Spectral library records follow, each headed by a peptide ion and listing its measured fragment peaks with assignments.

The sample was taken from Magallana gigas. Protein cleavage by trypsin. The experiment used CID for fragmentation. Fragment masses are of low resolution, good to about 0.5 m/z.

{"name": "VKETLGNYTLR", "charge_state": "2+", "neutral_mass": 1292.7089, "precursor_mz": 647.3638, "ms2": [[228.2, 10, "b2"], [286.2, 4, "b5++"], [357.3, 14, "b3"], [387.3, 5], [389.4, 6, "y3"], [472.3, 4], [482.3, 3], [500.4, 6], [552.4, 7, "y4"], [553.4, 8, "b5-H2O"], [571.4, 28, "b5"], [572.4, 6, "b5 M+1"], [589.2, 4], [589.9, 4], [590.8, 3], [595.5, 4], [598.1, 42, "y10++"], [616.8, 8], [625.8, 5], [628.3, 8, "b6"], [629.6, 31], [630.4, 9], [631.7, 4], [632.8, 4], [638.4, 69, "p-H2O++"], [639.1, 41], [666.4, 11, "y5"], [723.5, 86, "y6"], [724.4, 25], [836.5, 31, "y7"], [837.6, 8, "y7 M+1"], [905.5, 3, "b8"], [937.5, 46, "y8"], [938.6, 18, "y8 M+1"], [1042.5, 4], [1048.5, 10, "y9-H2O"], [1049.6, 6], [1066.6, 100, "y9"], [1067.6, 42, "y9 M+1"], [1119.5, 4, "b10"]]}
Confidence in the match: 99%

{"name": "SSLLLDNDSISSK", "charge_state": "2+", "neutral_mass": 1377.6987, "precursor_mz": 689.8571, "ms2": [[270.2, 10, "b3-H2O"], [287.9, 8], [321.3, 32, "y3"], [373.3, 5, "a4"], [383.1, 7, "b4-H2O"], [401.4, 16, "b4"], [434.4, 5, "y4"], [486.4, 6, "a5"], [496.3, 14, "b5-H2O"], [514.3, 22, "b5"], [521.3, 7, "y5"], [602.9, 17, "y11++"], [629.5, 9, "b6"], [636.6, 8, "y6"], [645.3, 6], [646.5, 6], [654.5, 6], [658.3, 6], [667.7, 8], [671.5, 32], [672.4, 34], [673.3, 8], [677.7, 6], [680.3, 15], [681.1, 18, "p-H2O++"], [750.5, 13, "y7"], [858.3, 7, "b8"], [865.4, 100, "y8"], [866.5, 14, "y8 M+1"], [928.2, 5], [978.5, 73, "y9"], [979.6, 12, "y9 M+1"], [1040.4, 14, "b10-H2O"], [1041.4, 7], [1058.4, 26, "b10"], [1059.5, 6, "b10 M+1"], [1091.5, 21, "y10"], [1092.6, 5, "y10 M+1"], [1128.6, 5, "b11-NH3"], [1145.4, 7, "b11"]]}
Confidence in the match: 99%

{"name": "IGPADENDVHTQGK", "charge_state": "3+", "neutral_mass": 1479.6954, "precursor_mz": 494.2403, "ms2": [[171.1, 1], [251.2, 2], [285.8, 1], [326.3, 1], [335.3, 8, "y6++"], [335.9, 1], [431.9, 4], [433.4, 1], [437.8, 100, "y12+++"], [449.7, 1], [454.3, 1], [456.8, 6], [462.5, 2], [473.8, 1], [475.4, 1], [476.5, 3], [477.3, 4], [482.8, 2], [484.6, 3], [485.5, 4], [505.5, 2], [514.6, 3, "y9++"], [570.5, 1], [572.0, 6, "y10++"], [607.6, 3, "y11++"], [642.3, 1], [647.2, 3], [656.1, 28, "y12++"], [675.7, 2], [684.6, 26, "y13++"], [737.4, 4], [738.4, 1], [761.3, 1], [812.4, 2, "b8"]]}
Confidence in the match: 99%

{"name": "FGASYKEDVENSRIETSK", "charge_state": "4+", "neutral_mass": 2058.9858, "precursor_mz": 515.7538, "ms2": [[173.2, 2], [205.2, 5, "b2"], [276.1, 2], [335.2, 1], [415.9, 6], [449.7, 1], [468.0, 5], [472.6, 2], [497.1, 2], [498.3, 3], [499.2, 2], [500.1, 1], [503.4, 2], [504.5, 2], [506.8, 7], [507.5, 5], [532.6, 7, "y9++"], [560.1, 1], [566.9, 8], [579.7, 2], [581.9, 5, "y10++"], [582.6, 3], [589.9, 2], [596.0, 37, "y15+++"], [603.4, 2], [613.7, 13, "y16-H2O+++ or y16-NH3+++"], [619.7, 81, "y16+++"], [620.6, 2], [621.5, 1], [632.8, 10], [638.7, 100, "b17+++ or y17+++"], [642.8, 3], [643.6, 2], [672.7, 3], [704.2, 6, "y12++"], [731.4, 3], [768.4, 2], [830.5, 4], [831.5, 2], [884.4, 2]]}
Confidence in the match: 99%